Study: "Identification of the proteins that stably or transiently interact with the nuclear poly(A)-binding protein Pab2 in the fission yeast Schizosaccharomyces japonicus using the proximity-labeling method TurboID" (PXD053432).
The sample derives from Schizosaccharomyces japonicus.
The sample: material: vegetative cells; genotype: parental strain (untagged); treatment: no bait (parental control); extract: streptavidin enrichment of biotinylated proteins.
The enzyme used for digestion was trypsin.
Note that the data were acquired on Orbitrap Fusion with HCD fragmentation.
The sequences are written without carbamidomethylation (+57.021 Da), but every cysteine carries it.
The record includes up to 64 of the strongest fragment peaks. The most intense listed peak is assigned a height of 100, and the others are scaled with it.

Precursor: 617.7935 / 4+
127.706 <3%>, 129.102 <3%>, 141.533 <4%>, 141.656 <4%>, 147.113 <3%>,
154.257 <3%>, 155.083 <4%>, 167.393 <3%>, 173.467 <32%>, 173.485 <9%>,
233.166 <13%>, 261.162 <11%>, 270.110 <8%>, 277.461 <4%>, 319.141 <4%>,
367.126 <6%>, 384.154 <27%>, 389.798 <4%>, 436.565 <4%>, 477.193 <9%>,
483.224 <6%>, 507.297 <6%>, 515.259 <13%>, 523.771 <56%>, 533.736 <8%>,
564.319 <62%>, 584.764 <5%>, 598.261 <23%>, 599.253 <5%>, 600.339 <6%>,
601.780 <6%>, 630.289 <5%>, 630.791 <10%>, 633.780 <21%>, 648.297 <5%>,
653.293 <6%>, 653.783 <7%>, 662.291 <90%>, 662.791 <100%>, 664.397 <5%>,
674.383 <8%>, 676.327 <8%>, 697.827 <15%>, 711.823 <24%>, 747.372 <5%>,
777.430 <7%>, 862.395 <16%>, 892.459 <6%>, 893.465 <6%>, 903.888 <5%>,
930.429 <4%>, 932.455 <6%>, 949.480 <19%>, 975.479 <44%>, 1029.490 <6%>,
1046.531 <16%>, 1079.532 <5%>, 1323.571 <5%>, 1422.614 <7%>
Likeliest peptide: SVEM[+15.9949]HHESLEAGVPGDNVGFNVK
Conf.: 0.98
Elemental formula: C105H162N30O37S; Calculated monoisotopic mass: 2467.1438 Da; Backbone bonds with an ion: 12 of 22; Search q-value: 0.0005; Precursor neutral mass: 2467.145 Da
Peak annotations: y1-18 at 129.102, y1 at 147.113, internal PG at 155.083, internal PGD at 270.110, internal GFN at 319.141, internal PGDN at 384.154, b8^2 at 477.193, internal PGDNV at 483.224, y4 at 507.297, y10-17^2 at 515.259, y10^2 at 523.771, b9^2 at 533.736, y5 at 564.319, b10^2 at 598.261, b11^2 at 633.780, b12-18^2 at 653.293, b12^2 at 662.291, b12^2 13C at 662.791, b13^2 at 711.823, y7 at 777.430, y8 at 892.459, y8 13C at 893.465, y9-17 at 932.455, y9 at 949.480, y10 at 1046.531, b12 at 1323.571